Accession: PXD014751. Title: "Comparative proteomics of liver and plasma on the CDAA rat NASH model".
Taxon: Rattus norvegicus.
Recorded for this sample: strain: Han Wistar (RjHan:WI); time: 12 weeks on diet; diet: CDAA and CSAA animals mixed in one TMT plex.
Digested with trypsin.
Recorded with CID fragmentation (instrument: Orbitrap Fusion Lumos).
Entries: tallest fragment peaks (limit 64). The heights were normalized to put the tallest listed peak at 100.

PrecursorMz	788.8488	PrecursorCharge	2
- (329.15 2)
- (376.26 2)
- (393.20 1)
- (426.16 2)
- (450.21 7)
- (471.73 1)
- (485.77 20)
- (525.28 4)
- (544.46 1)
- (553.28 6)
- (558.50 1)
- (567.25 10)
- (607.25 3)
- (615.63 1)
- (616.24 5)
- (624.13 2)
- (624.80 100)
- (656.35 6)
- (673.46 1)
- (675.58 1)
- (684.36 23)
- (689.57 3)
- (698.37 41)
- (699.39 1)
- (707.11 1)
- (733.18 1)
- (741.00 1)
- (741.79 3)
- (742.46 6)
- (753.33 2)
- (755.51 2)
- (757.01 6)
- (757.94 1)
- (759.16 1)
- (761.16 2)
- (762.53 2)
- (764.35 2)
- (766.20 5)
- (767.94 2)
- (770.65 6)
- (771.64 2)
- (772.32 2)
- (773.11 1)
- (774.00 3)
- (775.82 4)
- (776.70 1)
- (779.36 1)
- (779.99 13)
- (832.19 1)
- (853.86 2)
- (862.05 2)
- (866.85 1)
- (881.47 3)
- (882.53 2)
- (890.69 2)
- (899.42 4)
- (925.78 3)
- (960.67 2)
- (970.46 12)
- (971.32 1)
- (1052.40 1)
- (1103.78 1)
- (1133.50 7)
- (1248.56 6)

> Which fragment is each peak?
ion	m/z
y2+	329.15
b5++	393.20
y3-H2O+	426.16
b6++	450.21
b3+	525.28
b8++	567.25
y4+	607.25
b9++	624.80
b4+	656.35
b6+	899.42
b7+	970.46
y8+	1052.40
b8+	1133.50
b9+	1248.56

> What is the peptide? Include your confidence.
[TMT6plex]-GTHMENAYDFY (very high)

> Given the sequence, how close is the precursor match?
The deviation from the calculated m/z of 788.8506 is -2.3 ppm.

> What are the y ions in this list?
y2, y4 and y8.

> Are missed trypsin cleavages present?
No missed cleavages.

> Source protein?
Hydroxymethylglutaryl-CoA synthase, mitochondrial (Hmgcs2, P22791), residues 232 to 242.